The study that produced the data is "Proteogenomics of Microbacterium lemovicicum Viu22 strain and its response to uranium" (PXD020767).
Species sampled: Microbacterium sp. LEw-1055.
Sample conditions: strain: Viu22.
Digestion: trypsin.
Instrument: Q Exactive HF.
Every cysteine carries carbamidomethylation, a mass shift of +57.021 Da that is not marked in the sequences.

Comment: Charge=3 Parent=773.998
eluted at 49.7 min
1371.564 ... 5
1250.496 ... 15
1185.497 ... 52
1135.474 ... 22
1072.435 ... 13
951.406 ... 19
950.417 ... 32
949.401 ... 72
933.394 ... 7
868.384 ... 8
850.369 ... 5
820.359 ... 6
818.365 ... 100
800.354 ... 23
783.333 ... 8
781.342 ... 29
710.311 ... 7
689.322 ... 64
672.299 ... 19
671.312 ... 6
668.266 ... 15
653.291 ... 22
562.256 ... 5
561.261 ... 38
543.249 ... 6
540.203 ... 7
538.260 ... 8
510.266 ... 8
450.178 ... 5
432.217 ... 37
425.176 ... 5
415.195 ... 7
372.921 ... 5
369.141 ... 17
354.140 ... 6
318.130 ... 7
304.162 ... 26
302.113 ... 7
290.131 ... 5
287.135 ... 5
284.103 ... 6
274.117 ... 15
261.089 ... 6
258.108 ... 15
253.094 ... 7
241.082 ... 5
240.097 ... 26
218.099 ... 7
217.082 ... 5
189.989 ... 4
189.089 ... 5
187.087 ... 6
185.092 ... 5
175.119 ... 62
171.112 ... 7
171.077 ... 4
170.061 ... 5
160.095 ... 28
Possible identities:
#1 IGETHDGASTTDWMEQEQER, 0.99
PTMs: none | Formula: C94H142N28O39S | Monoisotopic mass: 2318.9710 Da | Share of listed intensity explained: 80% | Bonds covered: 15 of 19 | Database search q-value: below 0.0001 | Stretches of unproven order: I1-G2, E3-H5
What each peak is:
  175.119 y1 +R
  304.162 y2 +E
  432.217 y3 +Q
  561.261 y4 +E
  689.322 y5 +Q
  818.365 y6 +E
  949.401 y7 +M
  1135.474 y8 +W
  1250.496 y9 +D
  171.112 b2 +IG
  538.260 b5 +ETH
  653.291 b6 +D
  710.311 b7 +G
  781.342 b8 +A
  868.384 b9 +S
  1185.497 b12 +TTD
  1371.564 b13 +W
  287.135 y2-NH3
  415.195 y3-NH3
  543.249 y4-H2O
  671.312 y5-H2O
  672.299 y5-NH3
  800.354 y6-H2O
  850.369 b9-H2O
  951.406 b10-H2O
  510.266 a5
  217.082 int(TD)
  240.097 int(EQ-H2O)
  253.094 int(HD)
  258.108 int(EQ)
  261.089 int(ME)
  274.117 int(DW-CO)
  290.131 int(STT)
  302.113 int(DW)
  318.130 int(TTD)
  354.140 int(THD)
  425.176 int(GETH)